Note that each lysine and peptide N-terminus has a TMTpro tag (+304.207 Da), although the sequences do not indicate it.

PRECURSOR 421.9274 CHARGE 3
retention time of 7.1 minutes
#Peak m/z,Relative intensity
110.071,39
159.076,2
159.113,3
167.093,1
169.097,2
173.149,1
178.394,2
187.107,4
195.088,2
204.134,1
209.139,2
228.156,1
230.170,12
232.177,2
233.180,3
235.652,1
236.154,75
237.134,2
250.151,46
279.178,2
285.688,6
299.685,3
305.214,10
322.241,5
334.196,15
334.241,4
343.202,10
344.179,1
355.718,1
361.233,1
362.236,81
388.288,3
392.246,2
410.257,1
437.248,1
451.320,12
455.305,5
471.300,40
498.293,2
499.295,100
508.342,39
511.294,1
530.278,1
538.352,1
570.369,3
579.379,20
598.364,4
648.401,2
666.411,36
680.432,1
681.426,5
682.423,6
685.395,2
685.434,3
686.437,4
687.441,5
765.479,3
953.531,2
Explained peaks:
| m/z | ion |
|---|---|
| 110.071 | imm. H |
| 159.076 | SA internal |
| 159.113 | VS-CO internal |
| 169.097 | VS-H2O internal |
| 187.107 | VS internal |
| 209.139 | HV-CO internal |
| 237.134 | HV internal |
| 250.151 | b2(2+) |
| 299.685 | b3(2+) |
| 305.214 | whole tag |
| 334.196 | b4-H2O(2+) |
| 334.241 | a1 |
| 343.202 | b4(2+) |
| 362.236 | b1 |
| 451.320 | y1 |
| 471.300 | a2 |
| 499.295 | b2 |
| 508.342 | y2 |
| 570.369 | a3 |
| 579.379 | y3 |
| 598.364 | b3 |
| 648.401 | y4-H2O |
| 666.411 | y4 |
| 685.395 | b4 |
| 765.479 | y5 |
Leading candidate: GHVSAGK (confident)
PTMs: only the fixed ones
Monoisotopic mass: 1262.7592 Da
Share of listed intensity explained: 75%
Bond coverage: 6 of 6
From protein: Large ribosomal subunit protein uL15 (RPL28, P02406)
Measured neutral mass: 1262.760 Da

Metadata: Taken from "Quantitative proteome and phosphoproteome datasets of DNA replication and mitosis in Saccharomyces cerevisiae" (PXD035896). Species: Saccharomyces cerevisiae. Experimental condition: strain: W303; material: cells; genotype: wild type; medium: YEPD (yeast extract, peptone, glucose); method: TMT isobaric labelling. Proteins were cut into peptides with trypsin. Fragmented by HCD.